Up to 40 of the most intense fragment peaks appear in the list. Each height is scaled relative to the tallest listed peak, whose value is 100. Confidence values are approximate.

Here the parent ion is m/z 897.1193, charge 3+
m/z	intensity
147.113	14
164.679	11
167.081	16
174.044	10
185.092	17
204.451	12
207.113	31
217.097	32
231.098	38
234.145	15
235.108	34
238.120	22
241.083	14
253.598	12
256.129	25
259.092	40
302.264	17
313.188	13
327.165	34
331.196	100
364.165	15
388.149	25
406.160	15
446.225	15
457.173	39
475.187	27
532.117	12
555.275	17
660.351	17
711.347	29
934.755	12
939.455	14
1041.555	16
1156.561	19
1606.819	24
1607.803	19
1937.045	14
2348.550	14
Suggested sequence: EEFSFIPSAALDLLDHMLTLDPSK
Estimated confidence: 0.90
Molecular formula: C122H189N27O39S | Precursor error: +0.1 ppm | Bond coverage: 9 of 23 | Protein's organism: Homo sapiens | Residues the ladder does not order: S4-L14, H16-L18, T19-L20
Identified fragments:
- y1, 147.113
- y2, 234.145
- y3, 331.196
- y4, 446.225
- y6, 660.351
- y9, 1041.555
- y10, 1156.561
- b2, 259.092
- b3, 406.160
- y3-H2O, 313.188
- b2-H2O, 241.083
- b3-H2O, 388.149
- b4-H2O, 475.187
- a2, 231.098
- internal PS-H2O, 167.081
- internal PS, 185.092
- internal FS-CO, 207.113
- internal FS-H2O, 217.097
- internal FS, 235.108
- internal PSA-H2O, 238.120
- internal PSA, 256.129
- internal PSAA, 327.165
- internal PSAALD, 555.275

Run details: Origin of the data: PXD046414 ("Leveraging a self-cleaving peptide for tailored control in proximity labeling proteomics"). Organism(s): Homo sapiens. Experimental condition: material: cells; extract: streptavidin pull-down of biotinylated proteins. Digestion was done with trypsin. Acquired on Q Exactive HF. The software merged each recognised isotope cluster into one peak at charge 1.